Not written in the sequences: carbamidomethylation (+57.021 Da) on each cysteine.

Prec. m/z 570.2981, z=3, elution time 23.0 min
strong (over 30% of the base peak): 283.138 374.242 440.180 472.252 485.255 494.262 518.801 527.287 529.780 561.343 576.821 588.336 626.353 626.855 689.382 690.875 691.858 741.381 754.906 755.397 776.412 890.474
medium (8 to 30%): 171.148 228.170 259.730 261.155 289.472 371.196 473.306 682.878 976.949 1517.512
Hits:
  EAGAEVVVCSHLGRPK [strong, 90%]
Modifications: only the fixed ones | Chemical formula: C72H121N23O23S | Calculated monoisotopic mass: 1707.8726 Da | Mass error: -0.1 ppm | Intensity explained: 35% | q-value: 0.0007 | Source protein: Phosphoglycerate kinase (pgk, A0A0D8FUS2) | Residues: 58-73 | Protein's organism: Ferrimicrobium acidiphilum | Precursor neutral mass: 1707.872 Da
Peak annotations: [(527.287, "y9++"), (576.821, "y10++"), (626.353, "y11++"), (690.875, "y12++"), (754.906, "y14++"), (755.397, "b8"), (440.180, "b5-H2O"), (626.855, "y11++ iso1")]

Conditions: Origin (species): Ferrimicrobium acidiphilum DSM 19497. Conditions of this sample: strain: DSM 19497; material: cells. The protease used was trypsin. Data were collected with HCD fragmentation on Orbitrap Fusion.